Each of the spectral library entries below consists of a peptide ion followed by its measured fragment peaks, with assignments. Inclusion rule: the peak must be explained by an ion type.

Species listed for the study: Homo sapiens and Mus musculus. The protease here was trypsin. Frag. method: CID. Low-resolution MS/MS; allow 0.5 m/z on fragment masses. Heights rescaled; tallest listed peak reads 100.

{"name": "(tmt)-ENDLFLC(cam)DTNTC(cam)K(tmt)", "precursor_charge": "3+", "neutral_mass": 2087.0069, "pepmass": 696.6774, "data": [[376.1,16.75,"y1"],[377.2,4.94,"y1 M+1"],[475.2,11.35,"y6-H2O 2+"],[536.1,23.43,"y2"],[537.1,7.91,"y2 M+1"],[564.3,11.47,"y7 2+"],[588.3,11.91,"b3"],[619.1,12.55,"b8 2+ or y3-H2O"],[620.7,7.84,"y8 2+"],[669.5,34.64,"b9 2+"],[685.3,74.32,"y9-H2O 2+"],[690.7,100.00,"precursor-H2O 3+"],[751.3,8.10,"y4"],[777.2,45.39,"b11 2+"],[848.4,28.22,"b5"],[961.4,18.14,"b6"],[962.5,11.80,"b6 M+1"],[1121.3,5.73,"b7"]]}
Probability: 99%